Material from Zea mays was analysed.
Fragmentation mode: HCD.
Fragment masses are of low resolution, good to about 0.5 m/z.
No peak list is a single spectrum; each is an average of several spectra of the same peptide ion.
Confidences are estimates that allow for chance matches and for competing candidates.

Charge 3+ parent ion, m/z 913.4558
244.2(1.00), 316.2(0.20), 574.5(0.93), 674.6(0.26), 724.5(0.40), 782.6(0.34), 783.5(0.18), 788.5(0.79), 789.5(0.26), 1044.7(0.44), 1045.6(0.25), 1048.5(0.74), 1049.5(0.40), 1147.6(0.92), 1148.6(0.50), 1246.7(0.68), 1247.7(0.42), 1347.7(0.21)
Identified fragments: 244.2 y2, 574.5 b10^2, 1147.6 b10, 788.5 b7, 1048.5 b9, 1246.7 b11, 1148.6 b10 M+1, 1044.7 y9, 1247.7 b11 M+1, 1049.5 b9 M+1, 782.6 b14-18^2, 674.6 b12^2, 789.5 b7 M+1, 1045.6 y9 M+1, 1347.7 b12
Candidates, best first: {"RPASNM[+15.9949]DPYVVTSM[+15.9949]IAETTIVWKP": 0.75, "RPASNM[+15.9949]DPYVVTSMIAETTIVW[+15.9949]KP": 0.15}
Organism: Zea mays